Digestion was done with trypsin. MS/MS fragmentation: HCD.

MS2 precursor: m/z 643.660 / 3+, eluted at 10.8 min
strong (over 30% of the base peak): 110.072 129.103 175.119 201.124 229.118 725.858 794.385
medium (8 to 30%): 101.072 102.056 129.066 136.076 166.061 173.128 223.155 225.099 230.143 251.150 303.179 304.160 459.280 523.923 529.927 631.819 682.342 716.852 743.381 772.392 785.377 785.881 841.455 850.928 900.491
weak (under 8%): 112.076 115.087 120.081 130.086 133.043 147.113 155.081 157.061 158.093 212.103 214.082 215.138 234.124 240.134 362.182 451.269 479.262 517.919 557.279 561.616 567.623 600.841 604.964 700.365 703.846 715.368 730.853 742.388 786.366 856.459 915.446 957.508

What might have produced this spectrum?
VELHSTC(+57.02)QTISVDRQR
Estimated probability: 0.99

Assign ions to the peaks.
101.072 immonium Q, 102.056 immonium E, 110.072 immonium H, 133.043 immonium C(cam), 158.093 y1-NH3, 175.119 y1, 201.124 a2, 215.138 internal TI, 223.155 internal LH-CO, 225.099 internal HS, 229.118 b2, 230.143 y3++, 240.134 b4++, 251.150 internal LH, 303.179 y2, 451.269 a4, 459.280 y3, 479.262 b4, 529.927 y13+++, 557.279 y4-NH3, 567.623 y14+++, 631.819 y10++, 682.342 y11++, 716.852 y12-H2O++, 725.858 y12++, 743.381 y6-NH3, 785.377 y13-H2O++, 785.881 y13-NH3++, 794.385 y13++, 850.928 y14++, 856.459 y7-NH3, 915.446 y15++, 957.508 y8-NH3